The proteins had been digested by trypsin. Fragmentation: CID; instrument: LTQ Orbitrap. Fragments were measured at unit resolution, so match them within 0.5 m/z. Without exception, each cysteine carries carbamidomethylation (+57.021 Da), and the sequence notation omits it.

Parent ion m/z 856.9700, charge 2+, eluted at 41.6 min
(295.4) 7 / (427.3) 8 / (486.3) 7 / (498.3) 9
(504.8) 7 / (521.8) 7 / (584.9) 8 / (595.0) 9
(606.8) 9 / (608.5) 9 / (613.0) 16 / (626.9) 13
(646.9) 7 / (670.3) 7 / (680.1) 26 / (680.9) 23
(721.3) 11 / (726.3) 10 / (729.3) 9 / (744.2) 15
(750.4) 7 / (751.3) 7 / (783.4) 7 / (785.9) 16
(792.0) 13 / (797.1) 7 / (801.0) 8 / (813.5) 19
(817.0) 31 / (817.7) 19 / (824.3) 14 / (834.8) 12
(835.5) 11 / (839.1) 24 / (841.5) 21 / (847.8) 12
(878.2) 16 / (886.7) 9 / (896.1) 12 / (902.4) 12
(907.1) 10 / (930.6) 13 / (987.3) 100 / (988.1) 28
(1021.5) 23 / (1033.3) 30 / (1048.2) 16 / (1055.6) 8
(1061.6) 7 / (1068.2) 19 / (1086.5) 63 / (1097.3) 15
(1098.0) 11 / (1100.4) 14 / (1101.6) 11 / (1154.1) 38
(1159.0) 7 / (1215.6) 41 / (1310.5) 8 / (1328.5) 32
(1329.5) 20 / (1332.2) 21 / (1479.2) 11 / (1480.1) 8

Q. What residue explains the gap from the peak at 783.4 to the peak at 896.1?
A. The match is leucine or isoleucine (L/I): gap 112.7, residue mass 113.1.

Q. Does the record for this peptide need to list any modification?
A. No.

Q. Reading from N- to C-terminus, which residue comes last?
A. Residue: lysine (K).

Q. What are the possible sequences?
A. AAEIIEVGIHGLEFSK - very strong, 99%

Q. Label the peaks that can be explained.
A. 498.3 b5+, 626.9 b6+, 680.1 y6+, 721.3 y13++, 726.3 b7+, 783.4 b8+, 785.9 y14++, 817.0 y7+, 847.8 precursor-H2O++, 878.2 b9-H2O+, 896.1 b9+, 987.3 y9+, 988.1 y9+ M+1, 1033.3 b10+, 1086.5 y10+, 1215.6 y11+, 1310.5 y12-H2O+, 1328.5 y12+, 1329.5 y12+ M+1

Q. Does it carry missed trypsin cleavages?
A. There are none.